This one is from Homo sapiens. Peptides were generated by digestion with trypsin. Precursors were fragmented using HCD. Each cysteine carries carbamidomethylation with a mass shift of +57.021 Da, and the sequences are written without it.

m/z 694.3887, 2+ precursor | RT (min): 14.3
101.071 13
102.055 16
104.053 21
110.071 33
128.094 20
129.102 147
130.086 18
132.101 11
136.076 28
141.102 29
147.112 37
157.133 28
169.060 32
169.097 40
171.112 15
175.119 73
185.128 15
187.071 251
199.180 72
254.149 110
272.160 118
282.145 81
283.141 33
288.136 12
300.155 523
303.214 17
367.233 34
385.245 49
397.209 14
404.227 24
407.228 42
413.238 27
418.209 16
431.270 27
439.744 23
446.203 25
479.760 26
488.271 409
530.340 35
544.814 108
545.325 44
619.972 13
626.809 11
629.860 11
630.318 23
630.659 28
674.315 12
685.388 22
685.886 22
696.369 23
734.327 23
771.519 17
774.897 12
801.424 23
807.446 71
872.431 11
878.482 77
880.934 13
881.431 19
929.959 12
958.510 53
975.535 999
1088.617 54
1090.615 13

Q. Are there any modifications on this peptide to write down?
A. No, there is none to report.

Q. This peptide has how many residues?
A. It has 12 residues.

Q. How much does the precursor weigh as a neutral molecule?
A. Using (m/z − 1.00728) × 2, the mass is 1386.763 Da.

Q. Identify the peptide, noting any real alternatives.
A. EGIIPANYVQKR - confident

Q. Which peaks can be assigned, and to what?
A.
ion	m/z
immonium Q	101.071
a1	102.055
immonium Y	136.076
PA-28 internal	141.102
b2-18	169.060
PA internal	169.097
GI internal	171.112
y1	175.119
b2	187.071
a3	272.160
b3-18	282.145
PAN internal	283.141
b3	300.155
y2	303.214
a4	385.245
y6^2	404.227
b4	413.238
y3	431.270
y7^2	439.744
PANY internal	446.203
y8-17^2	479.760
y8^2	488.271
y4	530.340
y9^2	544.814
y11^2	629.860
precursor-18^2	685.388
precursor-18^2 isotope	685.886
y6	807.446
y7	878.482
y8-17	958.510
y8	975.535
y9	1088.617

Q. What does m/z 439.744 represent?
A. The signal at m/z 439.744 is annotated y7^2: the last 7 residues (ANYVQKR), charge 2+.

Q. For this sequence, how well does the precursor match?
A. The calculated value is m/z 694.3883, and the resulting error is +0.6 ppm.